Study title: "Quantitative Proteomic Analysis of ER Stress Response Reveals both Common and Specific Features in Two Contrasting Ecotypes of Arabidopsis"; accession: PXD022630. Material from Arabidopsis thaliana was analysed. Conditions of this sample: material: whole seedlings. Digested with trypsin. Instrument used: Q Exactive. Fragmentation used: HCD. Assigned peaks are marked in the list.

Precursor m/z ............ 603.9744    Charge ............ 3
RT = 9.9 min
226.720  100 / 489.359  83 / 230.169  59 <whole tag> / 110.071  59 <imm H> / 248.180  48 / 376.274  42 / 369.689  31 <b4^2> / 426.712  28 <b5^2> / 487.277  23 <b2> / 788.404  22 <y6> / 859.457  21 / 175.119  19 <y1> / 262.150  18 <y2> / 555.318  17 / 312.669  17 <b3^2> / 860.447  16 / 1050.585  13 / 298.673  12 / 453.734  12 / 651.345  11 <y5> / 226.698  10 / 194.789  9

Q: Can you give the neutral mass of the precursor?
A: First m/z − 1.00728, then × 3: 1808.901 Da.

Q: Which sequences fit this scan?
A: (tmt)-EQHNNVAHFLESR
ID confidence: near certain

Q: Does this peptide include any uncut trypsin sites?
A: No, none.

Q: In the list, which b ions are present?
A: b2, b3, b4 and b5.

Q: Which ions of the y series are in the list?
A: y1, y2, y5 and y6.

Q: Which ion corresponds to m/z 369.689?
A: m/z 369.689, ion b4^2, the first 4 residues (EQHN), charge 2+.